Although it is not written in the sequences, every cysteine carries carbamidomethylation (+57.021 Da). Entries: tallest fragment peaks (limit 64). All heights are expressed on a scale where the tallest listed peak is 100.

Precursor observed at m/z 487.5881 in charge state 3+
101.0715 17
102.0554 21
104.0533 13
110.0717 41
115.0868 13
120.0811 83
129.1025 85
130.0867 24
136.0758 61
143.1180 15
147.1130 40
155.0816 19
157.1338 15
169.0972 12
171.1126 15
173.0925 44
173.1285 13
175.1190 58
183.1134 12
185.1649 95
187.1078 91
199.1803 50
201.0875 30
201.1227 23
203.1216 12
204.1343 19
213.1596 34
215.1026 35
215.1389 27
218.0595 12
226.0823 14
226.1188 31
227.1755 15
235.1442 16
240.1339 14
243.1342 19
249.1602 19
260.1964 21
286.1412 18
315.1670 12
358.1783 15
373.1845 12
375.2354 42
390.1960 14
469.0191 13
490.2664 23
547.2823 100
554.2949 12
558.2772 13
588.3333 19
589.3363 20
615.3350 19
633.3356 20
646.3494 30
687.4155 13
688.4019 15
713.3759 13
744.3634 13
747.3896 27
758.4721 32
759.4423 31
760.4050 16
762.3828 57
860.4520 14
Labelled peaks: 175.1190: y1 +R, 375.2354: y3 +TV, 490.2664: y4 +D, 547.2823: y5 +G, 646.3494: y6 +V, 760.4050: y7 +N, 201.0875: b2 +AE, 554.2949: b5 +KPQ, 315.1670: y6-NH3^2, 558.2772: y10-NH3^2, 173.0925: a2, 373.1845: internal PQF, 101.0715: imm(Q), 102.0554: imm(E), 120.0811: imm(F)
Candidates, best first:
#1 AEKPQFNVGDTVR (0.99)
Mods: none
Chemical formula: C63H101N19O21
Matched intensity: 29%
Cleavages seen: 8 of 12
Measured neutral mass: 1459.742 Da
Order taken from the database: A1-E2, K3-Q5, T11-V12

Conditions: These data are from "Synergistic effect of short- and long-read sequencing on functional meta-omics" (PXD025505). The sample: organism: human gut metagenome; material: feces; clinical group: healthy; extract: protein fraction from sequential DNA/RNA/protein extraction, in-gel tryptic digest. Proteins were digested with trypsin. Run on Q Exactive HF.